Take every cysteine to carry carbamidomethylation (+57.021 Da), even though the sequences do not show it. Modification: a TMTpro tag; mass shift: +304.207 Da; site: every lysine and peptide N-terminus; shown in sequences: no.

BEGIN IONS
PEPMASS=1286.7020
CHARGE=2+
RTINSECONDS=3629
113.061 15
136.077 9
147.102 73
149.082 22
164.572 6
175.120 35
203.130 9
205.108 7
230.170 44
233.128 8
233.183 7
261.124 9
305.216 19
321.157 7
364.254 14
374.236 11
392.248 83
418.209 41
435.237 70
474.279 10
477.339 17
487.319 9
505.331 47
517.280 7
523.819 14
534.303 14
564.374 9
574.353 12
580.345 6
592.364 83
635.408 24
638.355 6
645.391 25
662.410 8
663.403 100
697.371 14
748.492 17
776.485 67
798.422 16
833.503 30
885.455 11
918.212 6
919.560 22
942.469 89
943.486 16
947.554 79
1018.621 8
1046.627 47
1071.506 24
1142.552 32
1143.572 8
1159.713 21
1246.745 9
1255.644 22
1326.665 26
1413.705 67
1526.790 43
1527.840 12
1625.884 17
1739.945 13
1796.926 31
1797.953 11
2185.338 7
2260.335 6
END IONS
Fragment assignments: [(175.12, "y1+"), (435.24, "y3+"), (534.30, "y4+"), (697.37, "y5+"), (798.42, "y6+"), (885.46, "y7+"), (942.47, "y8+"), (1071.51, "y9+"), (1142.55, "y10+"), (1255.64, "y11+"), (1326.67, "y12+"), (1413.71, "y13+"), (1526.79, "y14+"), (1625.88, "y15+"), (1796.93, "y17+"), (392.25, "b1+"), (505.33, "b2+"), (592.36, "b3+"), (663.40, "b4+"), (776.49, "b5+"), (833.50, "b6+"), (947.55, "b7+"), (1046.63, "b8+"), (1159.71, "b9+"), (1246.75, "b10+"), (321.16, "y2-NH3+"), (418.21, "y3-NH3+"), (517.28, "y4-NH3+"), (487.32, "b2-H2O+"), (574.35, "b3-H2O+"), (645.39, "b4-H2O+"), (364.25, "a1+"), (477.34, "a2+"), (564.37, "a3+"), (635.41, "a4+"), (748.49, "a5+"), (919.56, "a7+"), (1018.62, "a8+"), (233.13, "PY-CO internal"), (261.12, "PY internal"), (136.08, "Y immonium"), (305.22, "cleaved tag")]
Proposed peptide: SLSALGNVISALAEGSTYVPYR 0.99
Mods: only the fixed ones; Formula: C109[13C]7H187N27[15N]2O36; Calculated monoisotopic mass: 2571.3869 Da; Bond coverage: 20 of 21; Source protein: Kinesin-1 heavy chain (Kif5b, Q61768)

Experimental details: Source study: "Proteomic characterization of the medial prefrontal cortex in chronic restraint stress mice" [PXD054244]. The origin of the sample is Mus musculus. Sample conditions: material: medial prefrontal cortex. Digestion was done with trypsin. Note that the instrument was Orbitrap Fusion Lumos.